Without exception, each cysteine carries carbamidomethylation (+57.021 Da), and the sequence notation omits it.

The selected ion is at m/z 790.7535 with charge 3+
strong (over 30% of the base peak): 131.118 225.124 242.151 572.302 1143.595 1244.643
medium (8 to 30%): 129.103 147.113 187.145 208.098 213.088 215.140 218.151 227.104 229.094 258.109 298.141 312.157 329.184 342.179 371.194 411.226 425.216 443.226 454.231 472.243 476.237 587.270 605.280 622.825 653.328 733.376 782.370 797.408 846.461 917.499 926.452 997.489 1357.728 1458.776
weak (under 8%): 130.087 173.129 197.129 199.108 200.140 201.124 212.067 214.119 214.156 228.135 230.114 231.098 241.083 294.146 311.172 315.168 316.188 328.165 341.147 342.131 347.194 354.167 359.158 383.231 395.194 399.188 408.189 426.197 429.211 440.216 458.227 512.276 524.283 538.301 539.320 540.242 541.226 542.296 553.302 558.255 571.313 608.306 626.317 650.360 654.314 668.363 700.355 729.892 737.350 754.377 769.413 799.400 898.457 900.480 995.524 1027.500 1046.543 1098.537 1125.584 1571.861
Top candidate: no peptide assigned

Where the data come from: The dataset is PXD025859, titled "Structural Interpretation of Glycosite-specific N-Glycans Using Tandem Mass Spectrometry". Sample details: organism: Mus musculus; material: brain; treatment: hexosaminidase. Cleaved with trypsin. For these measurements the instrument was Orbitrap Fusion Lumos and fragmentation was done by HCD.